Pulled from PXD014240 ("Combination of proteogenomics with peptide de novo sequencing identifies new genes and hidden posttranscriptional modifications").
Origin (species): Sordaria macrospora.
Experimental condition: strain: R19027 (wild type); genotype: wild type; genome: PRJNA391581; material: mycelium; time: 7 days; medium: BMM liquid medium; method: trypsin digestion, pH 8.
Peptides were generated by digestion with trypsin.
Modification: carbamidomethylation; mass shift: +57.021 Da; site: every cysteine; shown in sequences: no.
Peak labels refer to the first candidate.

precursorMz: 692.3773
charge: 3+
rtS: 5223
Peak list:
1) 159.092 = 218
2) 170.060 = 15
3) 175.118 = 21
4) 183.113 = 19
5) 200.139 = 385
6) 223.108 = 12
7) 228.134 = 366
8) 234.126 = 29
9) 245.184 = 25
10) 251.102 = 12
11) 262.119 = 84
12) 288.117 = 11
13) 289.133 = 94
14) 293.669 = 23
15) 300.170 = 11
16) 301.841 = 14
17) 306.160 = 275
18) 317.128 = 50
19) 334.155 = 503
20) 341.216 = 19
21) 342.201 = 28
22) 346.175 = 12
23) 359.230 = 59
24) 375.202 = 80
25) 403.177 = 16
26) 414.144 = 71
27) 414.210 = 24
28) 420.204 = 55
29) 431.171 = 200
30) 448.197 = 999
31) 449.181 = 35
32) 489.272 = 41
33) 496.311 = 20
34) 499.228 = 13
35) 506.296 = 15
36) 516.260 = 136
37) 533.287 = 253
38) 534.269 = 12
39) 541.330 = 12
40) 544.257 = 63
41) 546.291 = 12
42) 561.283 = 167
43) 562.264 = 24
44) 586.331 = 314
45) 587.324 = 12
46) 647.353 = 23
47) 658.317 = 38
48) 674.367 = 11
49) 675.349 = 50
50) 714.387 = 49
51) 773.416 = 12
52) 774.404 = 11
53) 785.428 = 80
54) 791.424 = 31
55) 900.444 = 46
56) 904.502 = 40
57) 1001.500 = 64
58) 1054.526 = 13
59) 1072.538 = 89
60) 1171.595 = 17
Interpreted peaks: 175.118 y1; 223.108 a2; 251.102 b2; 293.669 y5++; 346.175 b3-H2O; 489.272 y4; 546.291 b5-H2O; 586.331 y5; 714.387 y6; 773.416 b7-H2O; 774.404 b7-NH3; 785.428 y7; 791.424 b7; 900.444 y8; 904.502 b8; 1001.500 y9; 1054.526 y10-H2O; 1072.538 y10; 1171.595 y11
Top candidate: YSLSLLNIVATDAQPSNIR (very strong)
Modifications: none
Chemical formula: C91H151N25O30
Matched intensity: 17%
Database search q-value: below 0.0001
Source protein: Importin N-terminal domain-containing protein (SMACR_04482, A0A8S9A044)
Organism: Sordaria macrospora
Measured neutral mass: 2074.110 Da
Residues the ladder does not order: Y1-S2, L3-N7, S16-I18